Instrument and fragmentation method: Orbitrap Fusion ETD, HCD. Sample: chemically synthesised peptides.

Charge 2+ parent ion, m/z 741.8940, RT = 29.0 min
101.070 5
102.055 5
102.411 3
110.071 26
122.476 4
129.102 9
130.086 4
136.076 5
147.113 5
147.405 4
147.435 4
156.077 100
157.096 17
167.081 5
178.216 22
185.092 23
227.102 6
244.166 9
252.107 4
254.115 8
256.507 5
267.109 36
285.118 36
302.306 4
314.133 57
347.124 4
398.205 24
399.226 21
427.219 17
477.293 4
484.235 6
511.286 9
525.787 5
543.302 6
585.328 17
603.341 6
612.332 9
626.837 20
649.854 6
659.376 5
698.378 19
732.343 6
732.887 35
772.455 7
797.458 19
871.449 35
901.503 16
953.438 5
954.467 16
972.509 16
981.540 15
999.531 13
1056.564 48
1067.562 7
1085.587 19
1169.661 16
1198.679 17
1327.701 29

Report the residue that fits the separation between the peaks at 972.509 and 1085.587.
Observed 113.078, residue mass 113.084, matched to leucine or isoleucine (L/I).

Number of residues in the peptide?
14 residues long.

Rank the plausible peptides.
SPELGKSSSVLLEH
ID confidence: very strong

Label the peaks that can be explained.
ion	m/z
y1	156.077
y2	285.118
y3	398.205
y4	511.286
y8	871.449
y9	999.531
y10	1056.564
y11	1169.661
y11(2+)	585.328
y12(2+)	649.854
y13(2+)	698.378
b2	185.092
b3	314.133
b4	427.219
b5	484.235
b6	612.332
b10	972.509
b11	1085.587
b11(2+)	543.302
b12	1198.679
b13	1327.701
y2-18	267.109
y9-18	981.540
b2-18	167.081
b10-18	954.467
b11-18	1067.562
a2	157.096
a4	399.226
p-18(2+)	732.887
PE internal	227.102
imm(E)	102.055
imm(H)	110.071